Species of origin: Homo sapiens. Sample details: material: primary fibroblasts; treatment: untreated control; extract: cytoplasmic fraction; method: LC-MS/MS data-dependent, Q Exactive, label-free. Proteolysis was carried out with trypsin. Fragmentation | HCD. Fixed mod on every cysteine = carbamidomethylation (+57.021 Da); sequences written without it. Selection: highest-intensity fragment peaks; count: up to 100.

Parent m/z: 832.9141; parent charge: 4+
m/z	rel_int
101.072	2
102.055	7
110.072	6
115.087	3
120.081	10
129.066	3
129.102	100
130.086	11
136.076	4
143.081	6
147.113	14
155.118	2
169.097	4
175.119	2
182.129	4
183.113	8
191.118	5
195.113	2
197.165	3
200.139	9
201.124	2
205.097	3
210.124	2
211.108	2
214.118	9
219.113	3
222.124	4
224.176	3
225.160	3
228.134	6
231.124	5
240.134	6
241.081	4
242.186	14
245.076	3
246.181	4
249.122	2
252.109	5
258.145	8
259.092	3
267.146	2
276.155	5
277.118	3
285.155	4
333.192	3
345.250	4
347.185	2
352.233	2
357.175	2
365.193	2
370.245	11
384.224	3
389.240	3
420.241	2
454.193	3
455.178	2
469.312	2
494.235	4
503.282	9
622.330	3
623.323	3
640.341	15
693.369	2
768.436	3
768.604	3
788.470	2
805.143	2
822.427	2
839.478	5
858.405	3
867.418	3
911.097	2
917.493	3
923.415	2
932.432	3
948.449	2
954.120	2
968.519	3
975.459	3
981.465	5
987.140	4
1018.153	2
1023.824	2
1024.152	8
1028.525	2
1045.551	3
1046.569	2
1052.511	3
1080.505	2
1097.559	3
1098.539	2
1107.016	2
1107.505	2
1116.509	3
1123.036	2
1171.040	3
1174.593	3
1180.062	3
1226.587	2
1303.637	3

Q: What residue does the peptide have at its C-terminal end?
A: That is lysine (K).

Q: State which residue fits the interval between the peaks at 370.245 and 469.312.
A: The peaks are 99.067 apart, matching valine (V) with residue mass 99.068.

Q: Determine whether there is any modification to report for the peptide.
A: Nope.

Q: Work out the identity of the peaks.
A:
101.072	imm. Q
102.055	imm. E
110.072	imm. H
120.081	imm. F
129.102	y1-H2O+
130.086	y1-NH3+
147.113	y1+
214.118	y5+++
224.176	b2-H2O+
225.160	b2-NH3+
242.186	b2+
258.145	y2-H2O+
276.155	y2+
352.233	b3-H2O+
357.175	internal QVE
365.193	internal HNL
370.245	b3+
389.240	y3+
420.241	y7++
469.312	b4+
494.235	internal HNLE
503.282	y4+
622.330	y5-H2O+
640.341	y5+
768.436	y6+
839.478	y7+
911.097	y22+++
954.120	y23+++
968.519	y8+
987.140	y24+++
1097.559	y9+
1123.036	y18++
1180.062	y19++

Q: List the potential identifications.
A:
  LKQVEDEKNSFREQLEEEEEAKHNLEK (confidence 0.99)

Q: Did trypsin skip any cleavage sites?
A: Missed sites: 4, after K2, K8, R12 and K22.

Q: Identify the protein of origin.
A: Myosin-9 (MYH9, P35579), residues 1331 to 1357.